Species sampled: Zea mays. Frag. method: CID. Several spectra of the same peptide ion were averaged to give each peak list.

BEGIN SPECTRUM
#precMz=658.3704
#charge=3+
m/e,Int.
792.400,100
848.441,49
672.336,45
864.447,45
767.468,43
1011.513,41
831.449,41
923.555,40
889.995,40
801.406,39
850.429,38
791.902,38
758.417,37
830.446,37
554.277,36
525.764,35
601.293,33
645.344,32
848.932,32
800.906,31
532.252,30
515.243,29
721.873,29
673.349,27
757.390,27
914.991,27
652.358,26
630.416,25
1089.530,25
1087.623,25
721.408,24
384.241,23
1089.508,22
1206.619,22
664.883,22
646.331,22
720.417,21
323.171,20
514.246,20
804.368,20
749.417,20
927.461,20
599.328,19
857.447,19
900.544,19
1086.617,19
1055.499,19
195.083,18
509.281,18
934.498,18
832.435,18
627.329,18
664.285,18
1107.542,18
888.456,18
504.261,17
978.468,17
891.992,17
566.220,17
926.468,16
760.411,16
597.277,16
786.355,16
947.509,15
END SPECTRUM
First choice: HGHSLLLEYGVHVASIIK (99%)
Formula: C91H145N25O24; Calculated monoisotopic mass: 1972.0894 Da; Intensity explained: 54%; Bonds covered: 13 of 17; Order not fixed by the main ion series: H1-G2, H3-L5, I17-K18
Peak assignments: 630.416 [y6+]; 767.468 [y7+]; 384.241 [y7++]; 923.555 [y9+]; 1086.617 [y10+]; 664.883 [y12++]; 721.408 [y13++]; 889.995 [y16++]; 195.083 [b2+]; 532.252 [b5+]; 645.344 [b6+]; 323.171 [b6++]; 758.417 [b7+]; 525.764 [b9++]; 1107.542 [b10+]; 554.277 [b10++]; 1206.619 [b11+]; 672.336 [b12++]; 721.873 [b13++]; 757.390 [b14++]; 800.906 [b15++]; 857.447 [b16++]; 599.328 [y11-H2O++]; 514.246 [b5-H2O+]; 627.329 [b6-H2O+]; 1089.530 [b10-H2O+]; 791.902 [b15-H2O++]; 848.441 [b16-H2O++]; 504.261 [a5+]; 652.358 [precursor-H2O+++]; 801.406 [b15++ 13C]; 848.932 [b16-H2O++ 13C]; 1087.623 [y10+ 13C]